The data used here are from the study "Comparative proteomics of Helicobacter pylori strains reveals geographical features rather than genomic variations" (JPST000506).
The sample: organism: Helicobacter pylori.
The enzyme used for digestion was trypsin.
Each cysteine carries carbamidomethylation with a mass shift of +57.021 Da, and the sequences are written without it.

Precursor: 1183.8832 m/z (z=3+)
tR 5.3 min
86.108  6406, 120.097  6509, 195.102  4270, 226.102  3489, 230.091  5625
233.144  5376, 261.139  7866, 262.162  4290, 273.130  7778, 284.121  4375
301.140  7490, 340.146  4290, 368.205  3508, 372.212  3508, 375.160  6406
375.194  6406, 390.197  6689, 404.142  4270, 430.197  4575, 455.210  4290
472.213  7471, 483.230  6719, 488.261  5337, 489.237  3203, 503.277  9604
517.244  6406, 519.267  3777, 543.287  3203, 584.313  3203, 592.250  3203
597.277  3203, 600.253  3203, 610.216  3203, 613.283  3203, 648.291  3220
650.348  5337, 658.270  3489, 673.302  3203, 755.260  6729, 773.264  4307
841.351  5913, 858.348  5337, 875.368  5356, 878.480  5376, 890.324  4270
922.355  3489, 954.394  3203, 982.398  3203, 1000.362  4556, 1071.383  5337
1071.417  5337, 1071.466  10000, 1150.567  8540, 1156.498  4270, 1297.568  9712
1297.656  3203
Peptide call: YHGNGEDLNALISSDNLVPYNISGQDLFLGADK, probability 90%
Modifications: none | Error: -22.0 ppm | Observed mass: 3548.628 Da
Explained peaks: 390.197 [y4]; 503.277 [y5]; 650.348 [y6]; 878.480 [y8]; 1150.567 [y11]; 301.140 [b2]; 472.213 [b4]; 658.270 [b6]; 773.264 [b7]; 1071.466 [b10]; 1297.656 [b12]; 340.146 [b3-H2O]; 755.260 [b7-H2O]; 982.398 [b9-H2O]; 273.130 [a2]; 404.142 [int(SSDN)]; 430.197 [int(SDNL)]; 488.261 [int(PYNI)]